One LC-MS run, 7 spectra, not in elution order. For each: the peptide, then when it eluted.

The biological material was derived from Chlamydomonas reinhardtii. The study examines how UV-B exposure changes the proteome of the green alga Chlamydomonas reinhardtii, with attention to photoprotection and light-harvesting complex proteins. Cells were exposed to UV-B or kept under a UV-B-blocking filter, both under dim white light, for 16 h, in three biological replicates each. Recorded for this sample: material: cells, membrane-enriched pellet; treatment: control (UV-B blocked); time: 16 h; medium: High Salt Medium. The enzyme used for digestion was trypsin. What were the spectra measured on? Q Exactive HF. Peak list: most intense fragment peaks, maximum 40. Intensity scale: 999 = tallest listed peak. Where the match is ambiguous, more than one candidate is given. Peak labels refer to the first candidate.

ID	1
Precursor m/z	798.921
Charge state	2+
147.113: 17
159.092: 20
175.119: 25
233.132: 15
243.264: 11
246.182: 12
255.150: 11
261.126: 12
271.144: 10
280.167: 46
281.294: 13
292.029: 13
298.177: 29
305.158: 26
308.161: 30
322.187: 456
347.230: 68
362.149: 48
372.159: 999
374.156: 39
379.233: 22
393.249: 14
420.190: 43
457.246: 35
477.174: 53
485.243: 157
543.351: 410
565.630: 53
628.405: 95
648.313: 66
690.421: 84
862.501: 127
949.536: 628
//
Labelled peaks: y1 at 147.113, y2 at 246.182, y3 at 347.230, y5 at 543.351, y6 at 690.421, y8 at 862.501, y9 at 949.536, b3 at 372.159, b4 at 485.243, b5 at 648.313, b3-CH4SO at 308.161, a4 at 457.246, int IM[+15.9949]-CO at 233.132, int IM[+15.9949] at 261.126, int PVT-H2O at 280.167, int PVT at 298.177
Peptide call: [-17.0265]-QIM[+15.9949]LYSATFPVTVK
Match probability: 0.99
Lower-ranked matches: nothing close
RT: 85.8 min

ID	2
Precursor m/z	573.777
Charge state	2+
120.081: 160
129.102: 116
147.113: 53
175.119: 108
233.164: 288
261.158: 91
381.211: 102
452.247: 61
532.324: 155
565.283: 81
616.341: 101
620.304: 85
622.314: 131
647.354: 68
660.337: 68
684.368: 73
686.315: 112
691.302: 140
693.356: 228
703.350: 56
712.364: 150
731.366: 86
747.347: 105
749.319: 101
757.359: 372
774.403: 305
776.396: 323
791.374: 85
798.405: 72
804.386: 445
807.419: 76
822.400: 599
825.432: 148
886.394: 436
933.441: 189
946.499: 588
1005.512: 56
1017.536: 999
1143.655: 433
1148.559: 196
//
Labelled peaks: y1 at 147.113, y3 at 381.211, y4 at 452.247, y6 at 686.315, y7 at 757.359, y8 at 886.394, b2 at 261.158, y1-H2O at 129.102, y6-CH4SO at 622.314, y7-CH4SO at 693.356, y8-CH4SO at 822.400, a2 at 233.164, F immonium at 120.081
Peptide call: FLEASM[+15.9949]AYAK
Match probability: 0.99
Lower-ranked matches: nothing close
RT: 16.6 min

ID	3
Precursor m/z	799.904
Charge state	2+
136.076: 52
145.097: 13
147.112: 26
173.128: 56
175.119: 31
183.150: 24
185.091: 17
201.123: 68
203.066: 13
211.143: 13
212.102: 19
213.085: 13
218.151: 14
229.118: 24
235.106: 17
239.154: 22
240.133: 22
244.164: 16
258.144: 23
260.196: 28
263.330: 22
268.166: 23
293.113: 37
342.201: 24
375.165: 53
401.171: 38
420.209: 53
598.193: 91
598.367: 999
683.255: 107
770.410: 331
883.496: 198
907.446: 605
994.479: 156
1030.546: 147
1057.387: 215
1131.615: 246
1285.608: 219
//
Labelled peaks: y1 at 147.112, y2 at 218.151, y4 at 420.209, y8 at 907.446, y9 at 994.479, y12 at 1285.608, b2 at 201.123, a2 at 173.128, int LGS-H2O at 240.133, int LGS at 258.144, int PNY at 375.165, Y immonium at 136.076
Peptide call: SLLGSFSPNYISDAK
Match probability: 0.99
Lower-ranked matches: nothing close
Further peaks fit a co-eluting peptide: TAYETFLGDPVNLR [z=2] - y1 at 175.119, y5 at 598.367, y7 at 770.410, y8 at 883.496, y10 at 1131.615
RT: 62.1 min

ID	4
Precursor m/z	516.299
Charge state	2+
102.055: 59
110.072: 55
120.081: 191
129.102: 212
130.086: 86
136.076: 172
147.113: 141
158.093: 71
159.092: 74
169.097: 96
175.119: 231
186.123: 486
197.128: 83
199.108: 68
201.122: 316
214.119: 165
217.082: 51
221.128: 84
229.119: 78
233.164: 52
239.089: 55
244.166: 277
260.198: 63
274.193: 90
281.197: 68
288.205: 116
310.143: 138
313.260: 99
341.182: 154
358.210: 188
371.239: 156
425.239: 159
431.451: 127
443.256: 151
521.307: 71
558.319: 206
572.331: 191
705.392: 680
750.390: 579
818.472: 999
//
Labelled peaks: y1 at 147.113, y2 at 244.166, y3 at 358.210, y5 at 558.319, y6 at 705.392, y7 at 818.472, b2 at 214.119, y1-H2O at 129.102, y1-NH3 at 130.086, y3-NH3 at 341.182, a2 at 186.123, int SI at 201.122, F immonium at 120.081
Peptide call: NVLFSINPK
Match probability: 0.99
Lower-ranked matches: nothing close
RT: 40.1 min

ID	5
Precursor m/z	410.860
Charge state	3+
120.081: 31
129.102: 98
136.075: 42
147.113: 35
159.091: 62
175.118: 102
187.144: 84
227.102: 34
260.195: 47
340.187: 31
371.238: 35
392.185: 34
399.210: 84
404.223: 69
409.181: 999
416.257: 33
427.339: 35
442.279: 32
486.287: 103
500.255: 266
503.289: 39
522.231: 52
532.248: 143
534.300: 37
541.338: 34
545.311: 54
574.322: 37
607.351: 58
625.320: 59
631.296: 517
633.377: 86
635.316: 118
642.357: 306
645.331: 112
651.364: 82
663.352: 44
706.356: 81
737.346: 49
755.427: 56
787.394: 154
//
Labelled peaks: y1 at 175.118, y3 at 399.210, y4 at 500.255, y5 at 631.296, y7 at 787.394, W immonium at 159.091
Peptide call: EAGWGVMTSHR
Match probability: 0.99
Lower-ranked matches: nothing close
RT: 17.5 min

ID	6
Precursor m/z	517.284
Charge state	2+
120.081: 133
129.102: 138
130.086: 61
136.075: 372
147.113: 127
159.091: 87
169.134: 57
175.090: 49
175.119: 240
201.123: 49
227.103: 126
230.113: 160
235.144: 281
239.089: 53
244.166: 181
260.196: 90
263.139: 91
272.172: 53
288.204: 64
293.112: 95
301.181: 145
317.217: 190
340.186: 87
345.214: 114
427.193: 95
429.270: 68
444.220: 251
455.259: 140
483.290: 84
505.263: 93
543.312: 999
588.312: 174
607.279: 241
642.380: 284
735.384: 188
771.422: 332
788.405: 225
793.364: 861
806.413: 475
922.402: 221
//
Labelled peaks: y1 at 147.113, y3 at 317.217, y5 at 543.312, y6 at 642.380, y7 at 771.422, b2 at 263.139, y1-H2O at 129.102, y1-NH3 at 130.086, a2 at 235.144, int PEL at 340.186, Y immonium at 136.075
Peptide call: VYEVPELGK
Match probability: 0.98
Lower-ranked matches: nothing close
RT: 26.6 min

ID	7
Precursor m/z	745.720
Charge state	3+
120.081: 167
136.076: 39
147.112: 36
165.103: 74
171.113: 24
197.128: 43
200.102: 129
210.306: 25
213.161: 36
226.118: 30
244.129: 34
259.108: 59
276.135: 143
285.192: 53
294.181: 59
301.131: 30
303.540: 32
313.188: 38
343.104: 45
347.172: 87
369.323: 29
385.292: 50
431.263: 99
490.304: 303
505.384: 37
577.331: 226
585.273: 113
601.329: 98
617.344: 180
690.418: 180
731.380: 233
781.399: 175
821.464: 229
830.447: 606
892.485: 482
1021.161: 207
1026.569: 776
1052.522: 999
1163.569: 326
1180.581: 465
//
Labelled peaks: y1 at 147.112, y4 at 431.263, y5 at 617.344, y6 at 731.380, y7 at 830.447, y9 at 1026.569, y13²⁺ at 781.399, b2 at 276.135, b3 at 347.172, b2-NH3 at 259.108, int VVN at 313.188, F immonium at 120.081, Y immonium at 136.076
Peptide call: FQAVLDKYDEPVVNWNAVK
Match probability: 0.99
Lower-ranked matches: nothing close
RT: 61.2 min